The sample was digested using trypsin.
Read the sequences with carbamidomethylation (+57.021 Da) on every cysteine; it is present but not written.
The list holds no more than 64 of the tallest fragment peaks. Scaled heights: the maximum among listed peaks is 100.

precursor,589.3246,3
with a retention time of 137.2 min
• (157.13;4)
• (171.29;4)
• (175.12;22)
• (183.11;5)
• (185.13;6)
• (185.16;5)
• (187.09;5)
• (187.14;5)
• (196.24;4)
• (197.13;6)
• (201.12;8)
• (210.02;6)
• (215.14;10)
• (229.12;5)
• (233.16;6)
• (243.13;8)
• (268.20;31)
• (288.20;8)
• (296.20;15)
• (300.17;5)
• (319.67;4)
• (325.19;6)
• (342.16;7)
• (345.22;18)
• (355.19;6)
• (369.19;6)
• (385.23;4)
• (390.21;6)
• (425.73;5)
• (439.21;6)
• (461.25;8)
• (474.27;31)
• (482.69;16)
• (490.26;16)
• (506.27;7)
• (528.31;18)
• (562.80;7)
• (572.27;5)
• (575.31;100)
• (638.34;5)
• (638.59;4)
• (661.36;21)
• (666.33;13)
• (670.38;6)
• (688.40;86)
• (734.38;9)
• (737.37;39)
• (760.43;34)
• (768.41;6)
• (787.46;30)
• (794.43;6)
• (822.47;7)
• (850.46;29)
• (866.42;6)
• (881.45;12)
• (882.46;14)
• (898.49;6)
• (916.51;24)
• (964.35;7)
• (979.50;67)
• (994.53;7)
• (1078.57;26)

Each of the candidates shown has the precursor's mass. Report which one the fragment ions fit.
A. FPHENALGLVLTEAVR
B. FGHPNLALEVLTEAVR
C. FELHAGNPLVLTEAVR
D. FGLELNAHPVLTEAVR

B, namely FGHPNLALEVLTEAVR. b and y ions matched in the spectrum: 10 for A, 17 for B, 11 for C and 10 for D.

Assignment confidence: confident
Fragment assignments: 157.13 is int(LA-CO), 175.12 is y1, 185.13 is int(LA), 187.09 is b2-H2O, 187.14 is int(LT-CO), 197.13 is int(LT-H2O), 201.12 is int(EV-CO), 215.14 is int(LT), 229.12 is int(EV), 243.13 is int(LE), 342.16 is b3, 345.22 is y3, 369.19 is b7^2, 385.23 is y7-H2O^2, 425.73 is b8^2, 439.21 is b4, 474.27 is y4, 490.26 is b9^2, 575.31 is y5, 638.34 is b12-NH3^2, 666.33 is b6, 670.38 is y6-H2O, 688.40 is y6, 737.37 is b7, 787.46 is y7, 850.46 is b8, 898.49 is y8-H2O, 916.51 is y8, 979.50 is b9, 1078.57 is b10